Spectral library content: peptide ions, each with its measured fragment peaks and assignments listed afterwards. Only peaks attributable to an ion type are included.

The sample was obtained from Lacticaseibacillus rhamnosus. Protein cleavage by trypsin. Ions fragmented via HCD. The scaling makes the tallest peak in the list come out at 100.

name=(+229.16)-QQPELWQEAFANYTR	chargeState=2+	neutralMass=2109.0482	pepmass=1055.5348
m/z	abundance	assignment
175.12	17.2	y1
230.17	26.1	whole tag
330.23	25.0	a1
358.23	91.5	b1
458.29	16.5	a2
486.29	100.0	b2
624.31	11.0	y5
712.38	32.4	b4
825.47	34.7	b5
842.42	24.3	y7
971.46	16.6	y8
1011.54	15.7	b6
1047.02	24.7	precursor-NH3++
1047.52	47.5	precursor-NH3++ iso1
1099.52	19.1	y9
1268.64	18.7	b8
1285.60	26.4	y10
Confidence: very strong

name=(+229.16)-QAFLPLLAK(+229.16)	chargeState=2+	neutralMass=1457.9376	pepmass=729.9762
m/z	abundance	assignment
230.17	63.2	whole tag
330.23	25.8	a1
358.23	50.0	b1
376.28	28.8	y1
429.27	45.0	b2
447.31	37.5	y2
548.34	18.6	a3
560.40	17.3	y3
576.34	88.7	b3
689.42	82.8	b4
770.53	100.0	y5
883.62	23.5	y6
1012.64	16.7	b7
1030.69	14.6	y7
Confidence: very strong

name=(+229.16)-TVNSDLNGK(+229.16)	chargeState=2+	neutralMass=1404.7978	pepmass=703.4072
m/z	abundance	assignment
230.17	100.0	whole tag
303.22	12.8	a1
331.22	30.0	b1
376.28	15.0	y1
402.29	10.7	a2
430.29	29.4	b2
433.30	26.0	y2
516.34	7.7	a3
544.33	15.6	b3
547.34	15.6	y3
660.42	37.9	y4
694.40	48.1	precursor-H2O++
694.89	72.1	precursor-NH3++
746.39	62.4	b5
775.45	12.5	y5
859.47	11.5	b6
973.51	16.3	b7
976.53	37.9	y7
1075.59	17.5	y8
Confidence: very strong

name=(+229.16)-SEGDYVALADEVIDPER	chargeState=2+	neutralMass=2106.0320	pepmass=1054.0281
m/z	abundance	assignment
175.12	23.4	y1
230.17	15.4	whole tag
317.20	8.1	b1
384.19	7.4	y3-NH3
401.21	100.0	y3
446.25	7.9	b2
618.29	25.1	b4
728.39	4.1	y6
781.36	10.6	b5
857.43	10.3	y7
880.42	13.4	b6
951.46	13.6	b7
1045.02	11.6	precursor-H2O++
1064.54	8.9	b8
1135.58	5.0	b9
1227.62	8.7	y11
1250.61	9.5	b10
1379.64	4.0	b11
1478.71	4.9	b12
1489.75	8.4	y13
1706.83	20.1	b14
Confidence: very strong

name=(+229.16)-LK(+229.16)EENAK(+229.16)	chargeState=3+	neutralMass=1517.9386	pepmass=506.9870
m/z	abundance	assignment
230.17	100.0	whole tag
343.25	23.3	b1
376.28	15.0	y1
415.28	37.7	b3++
447.31	20.8	y2
479.80	26.4	b4++
500.98	37.8	precursor-H2O+++
501.31	48.8	precursor-NH3+++
536.82	21.2	b5++
561.36	26.7	y3
572.34	14.3	b6++
588.85	31.3	y6++
690.40	24.7	y4
Confidence: very strong

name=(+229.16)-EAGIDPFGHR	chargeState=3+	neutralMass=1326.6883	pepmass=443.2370
m/z	abundance	assignment
110.07	4.9	Imm-H
120.08	5.3	Imm-F
158.09	2.7	y1-NH3
167.09	1.9	int(GH-CO)
175.12	17.7	y1
185.09	4.9	int(DP-CO)
195.09	4.6	int(GH)
213.09	2.4	int(DP)
217.13	14.4	int(PF-CO)
229.12	2.1	int(ID)
230.17	7.1	whole tag
245.13	2.6	int(PF)
258.64	2.4	y4++
286.14	1.2	int(GID)
295.15	2.2	y2-NH3
307.16	39.4	y5++
312.18	3.8	y2
331.22	2.9	a1
342.16	1.3	int(FGH)
352.17	4.0	y3-NH3
359.21	10.4	b1
364.68	4.8	y6++
369.20	43.5	y3
402.25	2.3	a2
430.25	12.8	b2
439.21	1.5	int(PFGH)
459.28	3.4	a3
487.27	100.0	b3
498.26	1.3	y4-H2O
499.24	3.0	y4-NH3
516.27	42.8	y4
572.36	14.6	a4
596.29	4.8	y5-NH3
600.36	25.6	b4
613.32	54.0	y5
715.38	52.8	b5
728.35	4.8	y6
812.43	1.2	b6
Confidence: very strong